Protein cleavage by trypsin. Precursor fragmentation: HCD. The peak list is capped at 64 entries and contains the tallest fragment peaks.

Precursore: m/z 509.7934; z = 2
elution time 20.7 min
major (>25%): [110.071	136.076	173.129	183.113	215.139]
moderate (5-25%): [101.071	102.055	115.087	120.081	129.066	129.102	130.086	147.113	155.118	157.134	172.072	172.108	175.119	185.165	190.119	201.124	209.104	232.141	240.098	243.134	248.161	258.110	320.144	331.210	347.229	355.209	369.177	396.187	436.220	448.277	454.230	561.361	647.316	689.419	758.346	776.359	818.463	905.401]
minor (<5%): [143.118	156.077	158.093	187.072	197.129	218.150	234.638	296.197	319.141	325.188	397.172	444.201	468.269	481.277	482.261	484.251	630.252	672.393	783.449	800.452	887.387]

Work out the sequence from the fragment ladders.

Precursor m/z 509.7934 at 2+ works out to 1017.572 Da neutral mass.

y series | from C-terminus | start H2O + H+ (19.018):
y1 147.113: +128.095 = K
y2 248.161: +101.048 = T
y3 347.229: +99.068 = V
y4 448.277: +101.048 = T
y5 561.361: +113.084 = L/I
y6 689.419: +128.058 = Q
y7 818.463: +129.044 = E
Beyond the last y ion, up to the whole peptide (MH+): 200.12 = a gap (could be L/I + S, or T + V, in either order)

Sequence with mass gaps: <200.12>EQLTVTK. L is written for L/I.

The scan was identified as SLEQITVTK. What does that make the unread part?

SL weighs 200.116, for the gap of 200.12.
Whole peptide: calculated 1017.571 Da, measured 1017.572.

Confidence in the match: 0.99
Matched peaks: 101.071: immonium Q, 102.055: immonium E, 129.102: y1-H2O+, 130.086: y1-NH3+, 147.113: y1+, 173.129: a2+, 183.113: b2-H2O+, 201.124: b2+, 248.161: y2+, 347.229: y3+, 448.277: y4+, 561.361: y5+, 672.393: y6-NH3+, 689.419: y6+, 800.452: y7-H2O+, 818.463: y7+